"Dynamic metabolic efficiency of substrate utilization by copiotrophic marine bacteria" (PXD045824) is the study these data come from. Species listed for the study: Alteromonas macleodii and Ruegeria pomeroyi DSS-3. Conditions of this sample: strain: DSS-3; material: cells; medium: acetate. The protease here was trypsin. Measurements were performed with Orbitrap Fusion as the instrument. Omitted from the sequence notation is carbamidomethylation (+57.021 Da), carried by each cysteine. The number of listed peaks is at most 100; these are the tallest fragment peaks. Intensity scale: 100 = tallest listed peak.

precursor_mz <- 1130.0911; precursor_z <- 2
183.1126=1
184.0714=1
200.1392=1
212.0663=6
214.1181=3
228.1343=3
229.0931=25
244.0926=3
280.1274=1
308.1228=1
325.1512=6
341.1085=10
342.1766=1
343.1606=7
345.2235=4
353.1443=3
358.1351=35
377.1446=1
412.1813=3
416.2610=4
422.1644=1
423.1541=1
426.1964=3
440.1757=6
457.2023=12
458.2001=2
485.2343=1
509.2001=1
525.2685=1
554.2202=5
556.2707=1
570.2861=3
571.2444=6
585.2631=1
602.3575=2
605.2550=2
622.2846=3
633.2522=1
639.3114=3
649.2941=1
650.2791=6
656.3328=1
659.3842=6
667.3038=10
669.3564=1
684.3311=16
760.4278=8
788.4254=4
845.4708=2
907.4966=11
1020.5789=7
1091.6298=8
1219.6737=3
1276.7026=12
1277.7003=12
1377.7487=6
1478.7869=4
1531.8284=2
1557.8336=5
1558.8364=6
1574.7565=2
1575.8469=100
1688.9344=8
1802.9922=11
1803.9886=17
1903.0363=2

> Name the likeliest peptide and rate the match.
NNEVNLPTTGQALFTGSVAGLR (almost certain, 99%)

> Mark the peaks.
mz,ion
200.1392,internal NL-CO
212.0663,b2-NH3
214.1181,internal VN
228.1343,internal NL
229.0931,b2
244.0926,internal NE
325.1512,internal NEV-H2O
341.1085,b3-NH3
343.1606,internal NEV
345.2235,y3
358.1351,b3
416.2610,y4
440.1757,b4-NH3
457.2023,b4
485.2343,internal PTTGQ
554.2202,b5-NH3
556.2707,internal PTTGQA
571.2444,b5
602.3575,y6
656.3328,a6
659.3842,y7
667.3038,b6-NH3
684.3311,b6
760.4278,y8
788.4254,y16²⁺
907.4966,y9
1020.5789,y10
1091.6298,y11
1219.6737,y12
1276.7026,y13
1277.7003,y13 iso1
1377.7487,y14
1478.7869,y15
1557.8336,y16-H2O
1558.8364,y16-NH3
1575.8469,y16
1688.9344,y17
1802.9922,y18
1803.9886,y18 iso1

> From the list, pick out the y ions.
y3, y4, y6, y7, y8, y9, y10, y11, y12, y13, y14, y15, y16, y17 and y18.